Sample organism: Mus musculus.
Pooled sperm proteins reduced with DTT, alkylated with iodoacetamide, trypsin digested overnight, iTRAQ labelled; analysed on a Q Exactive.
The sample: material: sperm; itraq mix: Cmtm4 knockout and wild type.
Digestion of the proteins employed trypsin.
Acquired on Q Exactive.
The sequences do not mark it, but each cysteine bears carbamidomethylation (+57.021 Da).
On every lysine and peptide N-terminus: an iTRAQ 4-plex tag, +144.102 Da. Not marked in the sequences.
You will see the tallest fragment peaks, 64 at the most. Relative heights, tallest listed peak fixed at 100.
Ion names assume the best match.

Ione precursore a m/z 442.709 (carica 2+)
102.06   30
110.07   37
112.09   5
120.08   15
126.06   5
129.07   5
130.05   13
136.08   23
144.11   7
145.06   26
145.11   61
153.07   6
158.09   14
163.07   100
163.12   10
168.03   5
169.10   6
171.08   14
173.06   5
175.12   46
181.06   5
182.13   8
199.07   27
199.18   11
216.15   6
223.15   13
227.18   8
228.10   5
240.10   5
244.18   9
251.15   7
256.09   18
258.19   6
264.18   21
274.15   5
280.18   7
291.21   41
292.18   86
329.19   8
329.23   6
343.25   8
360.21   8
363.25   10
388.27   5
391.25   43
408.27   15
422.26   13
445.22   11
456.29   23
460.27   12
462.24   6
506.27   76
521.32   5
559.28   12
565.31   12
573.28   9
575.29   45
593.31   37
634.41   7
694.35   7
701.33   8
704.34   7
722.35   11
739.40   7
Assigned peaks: 163.07 is y2 +SG, 292.18 is b1 +F, 391.25 is b2 +V, 506.27 is b3 +N(deam), 593.31 is b4 +S, 722.35 is b5 +E, 145.06 is y2-18, 575.29 is b4-18, 704.34 is b5-18, 264.18 is a1, 363.25 is a2, 565.31 is a4, 694.35 is a5, 102.06 is immonium E, 120.08 is immonium F, 145.11 is cleaved tag
Proposed sequence: FVN(deam)SESG (95%)
Matched intensity: 52%; Backbone bonds with an ion: 5 of 6; Source protein: Citrate synthase (Csl, Q80X68); Location: 460-466; Protein's organism: Mus musculus; Precursor neutral mass: 883.403 Da